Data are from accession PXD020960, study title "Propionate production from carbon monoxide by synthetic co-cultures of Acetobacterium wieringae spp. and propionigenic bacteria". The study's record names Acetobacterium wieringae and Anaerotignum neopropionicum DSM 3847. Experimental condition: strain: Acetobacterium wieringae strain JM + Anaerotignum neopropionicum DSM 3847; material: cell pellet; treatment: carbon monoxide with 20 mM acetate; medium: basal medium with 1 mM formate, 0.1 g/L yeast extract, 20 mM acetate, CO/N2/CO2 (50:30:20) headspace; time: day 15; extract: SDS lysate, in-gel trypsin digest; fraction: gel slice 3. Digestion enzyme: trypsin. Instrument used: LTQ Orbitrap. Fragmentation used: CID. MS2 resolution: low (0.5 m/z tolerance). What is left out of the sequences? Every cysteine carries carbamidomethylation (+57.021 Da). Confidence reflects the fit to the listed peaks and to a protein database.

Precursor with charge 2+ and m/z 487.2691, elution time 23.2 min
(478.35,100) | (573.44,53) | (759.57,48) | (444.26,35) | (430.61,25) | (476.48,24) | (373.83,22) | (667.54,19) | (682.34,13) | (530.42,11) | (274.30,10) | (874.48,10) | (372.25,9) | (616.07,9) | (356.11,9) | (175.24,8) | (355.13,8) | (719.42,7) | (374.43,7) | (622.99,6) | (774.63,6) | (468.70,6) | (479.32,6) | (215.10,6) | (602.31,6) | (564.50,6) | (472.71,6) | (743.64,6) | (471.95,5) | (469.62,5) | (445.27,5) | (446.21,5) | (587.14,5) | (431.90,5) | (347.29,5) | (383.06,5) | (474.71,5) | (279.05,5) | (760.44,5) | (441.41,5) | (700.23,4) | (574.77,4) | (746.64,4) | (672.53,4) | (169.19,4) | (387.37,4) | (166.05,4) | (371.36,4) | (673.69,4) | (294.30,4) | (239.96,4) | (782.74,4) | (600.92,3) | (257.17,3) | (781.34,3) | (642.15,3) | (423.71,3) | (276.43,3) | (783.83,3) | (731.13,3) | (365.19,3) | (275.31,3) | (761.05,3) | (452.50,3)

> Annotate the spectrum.
175.24 y1 +R; 387.37 y3 +IV; 444.26 y4 +G; 573.44 y5 +E; 759.57 y7 +SV; 874.48 y8 +D; 215.10 b2 +VD; 530.42 b5 +SVE; 682.34 b7-H2O; 274.30 y2 or a3; 478.35 precursor-H2O 2+; 445.27 y4 13C; 760.44 y7 13C

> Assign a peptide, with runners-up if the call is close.
1) VDSVEGIVR (0.99)

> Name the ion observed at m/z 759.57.
The peak at m/z 759.57 comes from y7, that is, the last 7 residues (SVEGIVR), charge 1+.